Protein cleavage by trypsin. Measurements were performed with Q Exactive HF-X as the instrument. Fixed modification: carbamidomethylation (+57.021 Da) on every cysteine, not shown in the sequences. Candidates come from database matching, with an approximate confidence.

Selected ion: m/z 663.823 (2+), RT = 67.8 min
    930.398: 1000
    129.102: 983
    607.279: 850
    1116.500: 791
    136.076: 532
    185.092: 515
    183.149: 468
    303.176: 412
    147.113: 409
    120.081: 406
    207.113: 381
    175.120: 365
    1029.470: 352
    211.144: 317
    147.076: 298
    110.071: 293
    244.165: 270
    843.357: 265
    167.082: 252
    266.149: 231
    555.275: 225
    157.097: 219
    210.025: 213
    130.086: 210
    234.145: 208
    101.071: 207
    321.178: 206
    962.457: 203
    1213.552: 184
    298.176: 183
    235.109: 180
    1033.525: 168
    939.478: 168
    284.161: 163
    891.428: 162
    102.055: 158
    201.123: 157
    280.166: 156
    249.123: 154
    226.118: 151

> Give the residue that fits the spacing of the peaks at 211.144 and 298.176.
Observed difference: 87.032. Matching residue: serine (S). Residue mass: 87.032.

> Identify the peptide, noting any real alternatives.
{"LPSVSCQSFSSK": "confident"}

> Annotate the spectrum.
147.113	y1 +K
234.145	y2 +S
321.178	y3 +S
555.275	y5 +SF
843.357	y7 +CQ
930.398	y8 +S
1029.470	y9 +V
1116.500	y10 +S
1213.552	y11 +P
607.279	y11++
211.144	b2 +LP
298.176	b3 +S
129.102	y1-H2O
130.086	y1-NH3
280.166	b3-H2O
183.149	a2
157.097	internal PS-CO
167.082	internal PS-H2O
185.092	internal PS
207.113	internal SF-CO
235.109	internal SF
266.149	internal PSV-H2O
284.161	internal PSV
101.071	imm. Q
120.081	imm. F

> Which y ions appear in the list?
y1, y2, y3, y5, y7, y8, y9, y10 and y11.

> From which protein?
Uncharacterized protein (DPMN_018846, A0A9D4S6R4, Dreissena polymorpha), residues 33 to 44 (not unique: other genes encoding it, 1).

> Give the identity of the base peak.
The signal at m/z 930.398 corresponds to y8, namely the last 8 residues (SCQSFSSK), charge 1+.